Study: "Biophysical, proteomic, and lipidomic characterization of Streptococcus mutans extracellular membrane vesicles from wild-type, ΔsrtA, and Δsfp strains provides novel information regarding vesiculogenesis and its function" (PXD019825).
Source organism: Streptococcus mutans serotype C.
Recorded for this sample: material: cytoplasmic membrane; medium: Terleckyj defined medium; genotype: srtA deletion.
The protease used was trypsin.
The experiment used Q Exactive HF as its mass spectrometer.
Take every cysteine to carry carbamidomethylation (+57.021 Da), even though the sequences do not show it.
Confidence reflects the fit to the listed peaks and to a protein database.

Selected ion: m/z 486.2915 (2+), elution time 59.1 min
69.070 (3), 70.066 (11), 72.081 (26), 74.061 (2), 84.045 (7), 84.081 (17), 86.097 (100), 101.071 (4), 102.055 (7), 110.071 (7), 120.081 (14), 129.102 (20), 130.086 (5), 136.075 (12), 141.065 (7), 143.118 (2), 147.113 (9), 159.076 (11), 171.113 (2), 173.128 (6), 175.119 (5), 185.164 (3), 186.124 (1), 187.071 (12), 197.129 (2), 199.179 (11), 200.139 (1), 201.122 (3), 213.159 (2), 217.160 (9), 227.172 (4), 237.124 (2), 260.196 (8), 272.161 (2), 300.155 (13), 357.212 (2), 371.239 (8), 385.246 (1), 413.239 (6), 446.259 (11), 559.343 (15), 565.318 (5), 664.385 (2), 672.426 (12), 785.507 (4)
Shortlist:
#1 GEIILGELK (high, 99%)
Formula: C44H78N10O14; Intensity explained: 67%; Backbone bonds with an ion: 6 of 8; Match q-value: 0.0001; Protein: tRNA uridine 5-carboxymethylaminomethyl modification enzyme MnmG (mnmG, Q8DRS6); Neutral mass: 970.568 Da
Identified fragments:
84.045	immonium E-H2O
84.081	immonium K-NH3
86.097	immonium L/I
102.055	immonium E
129.102	y(1)-H2O
130.086	y(1)-NH3
143.118	LG-CO internal
147.113	y(1)
159.076	a(2)
171.113	LG internal
187.071	b(2)
199.179	II-CO internal
227.172	II internal
260.196	y(2)
272.161	a(3)
300.155	b(3)
385.246	a(4)
413.239	b(4)
446.259	y(4)
559.343	y(5)
672.426	y(6)
785.507	y(7)